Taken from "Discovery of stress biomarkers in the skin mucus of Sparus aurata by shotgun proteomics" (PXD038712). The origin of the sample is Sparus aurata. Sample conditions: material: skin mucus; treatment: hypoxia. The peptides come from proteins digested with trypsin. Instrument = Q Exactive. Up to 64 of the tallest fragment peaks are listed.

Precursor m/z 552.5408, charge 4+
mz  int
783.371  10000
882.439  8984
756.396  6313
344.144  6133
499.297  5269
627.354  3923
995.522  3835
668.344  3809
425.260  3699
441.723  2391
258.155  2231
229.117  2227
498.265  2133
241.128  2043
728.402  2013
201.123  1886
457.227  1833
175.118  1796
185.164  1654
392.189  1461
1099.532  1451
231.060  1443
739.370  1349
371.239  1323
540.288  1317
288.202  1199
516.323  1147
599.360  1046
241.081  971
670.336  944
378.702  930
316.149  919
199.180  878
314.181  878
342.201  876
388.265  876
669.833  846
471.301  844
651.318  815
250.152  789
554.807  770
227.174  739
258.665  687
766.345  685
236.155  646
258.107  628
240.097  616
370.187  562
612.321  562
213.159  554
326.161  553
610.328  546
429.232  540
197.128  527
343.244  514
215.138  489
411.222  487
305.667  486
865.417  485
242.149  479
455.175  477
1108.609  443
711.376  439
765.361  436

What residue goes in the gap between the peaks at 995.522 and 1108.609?
The residue mass of leucine or isoleucine (L/I) is 113.084, which matches the gap of 113.087.

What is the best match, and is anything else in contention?
TRLQQELDDLLVDQDHLR
Probability correct: 0.99

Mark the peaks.
175.118 -> y(1), 288.202 -> y(2), 425.260 -> y(3), 540.288 -> y(4), 668.344 -> y(5), 783.371 -> y(6), 392.189 -> y(6)++, 882.439 -> y(7), 441.723 -> y(7)++, 995.522 -> y(8), 498.265 -> y(8)++, 1108.609 -> y(9), 554.807 -> y(9)++, 612.321 -> y(10)++, 669.833 -> y(11)++, 258.155 -> b(2), 371.239 -> b(3), 499.297 -> b(4), 250.152 -> b(4)++, 627.354 -> b(5), 314.181 -> b(5)++, 756.396 -> b(6), 378.702 -> b(6)++, 1099.532 -> b(9), 651.318 -> y(5)-NH3, 326.161 -> y(5)-NH3++, 765.361 -> y(6)-H2O, 766.345 -> y(6)-NH3, 865.417 -> y(7)-NH3, 241.128 -> b(2)-NH3, 610.328 -> b(5)-NH3, 305.667 -> b(5)-NH3++, 739.370 -> b(6)-NH3, 370.187 -> b(6)-NH3++, 343.244 -> a(3), 471.301 -> a(4), 599.360 -> a(5), 728.402 -> a(6), 185.164 -> int(LV-CO), 199.180 -> int(LL-CO), 201.123 -> int(LD-CO), 213.159 -> int(LV), 227.174 -> int(LL), 229.117 -> int(LD), 231.060 -> int(DD), 240.097 -> int(QE-H2O), 242.149 -> int(LQ), 258.107 -> int(QE), 342.201 -> int(DLL), 344.144 -> int(LDD), 457.227 -> int(LDDL), 670.336 -> y(11)++ iso1

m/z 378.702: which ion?
Ion b(6)++ is the peak at m/z 378.702: the first 6 residues (TRLQQE), charge 2+.

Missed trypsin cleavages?
1 found, after R2.